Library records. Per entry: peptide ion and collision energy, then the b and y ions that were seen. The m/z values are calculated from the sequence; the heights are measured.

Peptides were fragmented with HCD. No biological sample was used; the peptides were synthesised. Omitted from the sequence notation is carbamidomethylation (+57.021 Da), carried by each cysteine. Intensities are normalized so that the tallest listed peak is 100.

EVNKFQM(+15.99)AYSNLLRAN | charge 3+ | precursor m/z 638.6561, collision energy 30
133.061 ... 15 y1
204.098 ... 5 y2
229.118 ... 11 b2
293.687 ... 1 y5²⁺
360.199 ... 23 y3
394.225 ... 2 y7²⁺
447.213 ... 10 b7²⁺
471.256 ... 2 b4
473.283 ... 53 y4
475.756 ... 2 y8²⁺
482.731 ... 6 b8²⁺
586.367 ... 30 y5
618.325 ... 6 b5
700.410 ... 44 y6
721.343 ... 4 b12²⁺
746.383 ... 7 b6
786.404 ... 5 y13²⁺
787.442 ... 100 y7
843.425 ... 18 y14²⁺
893.419 ... 3 b7
950.505 ... 32 y8
964.456 ... 13 b8
1021.543 ... 12 y9
1168.578 ... 2 y10

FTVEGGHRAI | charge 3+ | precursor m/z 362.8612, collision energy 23
132.102 ... 3 y1
203.139 ... 1 y2
248.653 ... 5 y4²⁺
249.123 ... 18 b2
277.164 ... 2 y5²⁺
305.675 ... 24 y6²⁺
359.240 ... 7 y3
370.196 ... 51 y7²⁺
419.730 ... 100 y8²⁺
470.254 ... 95 y9²⁺
496.299 ... 8 y4
553.320 ... 9 y5
610.342 ... 82 y6
739.385 ... 86 y7
838.453 ... 1 y8

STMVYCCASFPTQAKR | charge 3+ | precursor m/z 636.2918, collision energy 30
175.119 ... 13 y1
189.087 ... 22 b2
320.127 ... 17 b3
350.709 ... 14 y6²⁺
374.251 ... 2 y3
419.196 ... 8 b4
424.243 ... 3 y7²⁺
467.759 ... 2 y8²⁺
502.310 ... 2 y4
503.277 ... 3 y9²⁺
583.293 ... 17 y10²⁺
603.357 ... 3 y5
663.308 ... 48 y11²⁺
700.410 ... 67 y6
744.840 ... 100 y12²⁺
794.374 ... 40 y13²⁺
847.478 ... 18 y7
859.894 ... 36 y14²⁺
910.418 ... 5 y15²⁺
934.510 ... 29 y8
1005.548 ... 13 y9
1165.578 ... 22 y10
1325.609 ... 3 y11

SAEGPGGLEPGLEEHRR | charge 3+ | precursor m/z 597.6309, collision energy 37
159.076 ... 52 b2
175.119 ... 26 y1
234.643 ... 2 y3²⁺
288.119 ... 7 b3
299.164 ... 3 y4²⁺
345.140 ... 3 b4
420.228 ... 1 y6²⁺
448.738 ... 2 y7²⁺
468.279 ... 11 y3
497.265 ... 100 y8²⁺
561.786 ... 15 y9²⁺
597.322 ... 11 y4
618.328 ... 14 y10²⁺
646.839 ... 37 y11²⁺
675.350 ... 93 y12²⁺
723.876 ... 59 y13²⁺
726.364 ... 3 y5
752.387 ... 65 y14²⁺
808.887 ... 3 b16²⁺
816.908 ... 15 y15²⁺
896.470 ... 1 y7
993.522 ... 14 y8
1122.565 ... 2 y9

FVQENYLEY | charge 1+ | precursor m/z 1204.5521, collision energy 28
247.144 ... 14 b2
311.124 ... 4 y2
375.203 ... 42 b3
424.208 ... 8 y3
504.245 ... 31 b4
587.271 ... 2 y4
618.288 ... 37 b5
701.314 ... 4 y5
781.352 ... 100 b6
894.436 ... 29 b7
958.415 ... 4 y7
1023.478 ... 13 b8

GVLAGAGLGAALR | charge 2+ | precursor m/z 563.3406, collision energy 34
157.097 ... 20 b2
175.119 ... 8 y1
270.181 ... 55 b3
288.203 ... 2 y2
341.218 ... 7 b4
359.240 ... 4 y3
398.240 ... 3 b5
428.754 ... 1 y10²⁺
430.277 ... 6 y4
469.277 ... 2 b6
485.296 ... 2 y11²⁺
487.299 ... 40 y5
526.298 ... 2 b7
600.383 ... 11 y6
657.404 ... 51 y7
728.441 ... 21 y8
785.463 ... 100 y9
856.500 ... 60 y10
969.584 ... 11 y11

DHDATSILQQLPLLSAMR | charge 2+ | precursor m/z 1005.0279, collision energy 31
175.119 ... 15 y1
253.093 ... 93 b2
306.159 ... 5 y2
368.120 ... 76 b3
377.197 ... 8 y3
439.157 ... 47 b4
464.229 ... 26 y4
540.205 ... 31 b5
577.313 ... 12 y5
627.237 ... 25 b6
690.397 ... 4 y6
740.321 ... 20 b7
787.449 ... 100 y7
853.405 ... 31 b8
900.534 ... 43 y8
947.514 ... 4 y17²⁺
981.464 ... 15 b9
1028.592 ... 49 y9
1109.522 ... 20 b10
1156.651 ... 65 y10
1222.606 ... 16 b11
1269.735 ... 100 y11
1382.819 ... 27 y12
1469.851 ... 48 y13
1570.899 ... 34 y14
1641.936 ... 16 y15
1756.963 ... 21 y16

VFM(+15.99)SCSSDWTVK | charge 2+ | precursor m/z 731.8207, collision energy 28
147.113 ... 15 y1
246.181 ... 11 y2
247.144 ... 33 b2
347.229 ... 17 y3
394.180 ... 25 b3
481.212 ... 6 b4
491.719 ... 2 y8²⁺
533.308 ... 19 y4
608.752 ... 46 y10²⁺
648.335 ... 7 y5
682.286 ... 37 y11²⁺
735.367 ... 18 y6
822.399 ... 41 y7
930.333 ... 3 b8
982.430 ... 38 y8
1069.462 ... 100 y9
1116.412 ... 1 b9
1216.497 ... 41 y10
1363.566 ... 2 y11

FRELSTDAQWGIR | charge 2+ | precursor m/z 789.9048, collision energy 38
175.119 ... 57 y1
288.203 ... 5 y2
304.177 ... 20 b2
345.224 ... 10 y3
425.209 ... 6 b7²⁺
433.219 ... 13 b3
531.304 ... 14 y4
546.303 ... 5 b4
633.336 ... 2 b5
646.307 ... 2 b11²⁺
659.362 ... 6 y5
716.371 ... 8 y12²⁺
730.399 ... 100 y6
734.383 ... 3 b6
845.426 ... 14 y7
849.410 ... 85 b7
920.447 ... 19 b8
946.474 ... 18 y8
1033.506 ... 44 y9
1048.506 ... 30 b9
1146.590 ... 27 y10
1234.585 ... 3 b10
1275.633 ... 33 y11
1291.607 ... 13 b11

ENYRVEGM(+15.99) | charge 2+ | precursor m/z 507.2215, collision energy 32
166.053 ... 100 y1
223.075 ... 67 y2
244.093 ... 8 b2
563.257 ... 14 b4
607.287 ... 12 y5
770.350 ... 23 y6
791.368 ... 16 b6
848.390 ... 13 b7
884.393 ... 10 y7

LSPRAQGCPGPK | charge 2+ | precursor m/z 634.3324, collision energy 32
244.166 ... 75 y2
301.187 ... 25 y3
398.240 ... 100 y4
534.274 ... 62 y10²⁺
577.790 ... 12 y11²⁺
615.292 ... 12 y6
814.388 ... 12 y8
870.425 ... 75 b8
1024.499 ... 88 b10

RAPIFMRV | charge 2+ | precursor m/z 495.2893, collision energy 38
118.086 ... 31 y1
228.146 ... 14 b2
381.720 ... 12 y6²⁺
436.750 ... 15 b7²⁺
438.282 ... 75 b4
552.296 ... 39 y4
585.351 ... 100 b5
665.380 ... 19 y5
716.391 ... 46 b6
762.433 ... 84 y6
833.470 ... 40 y7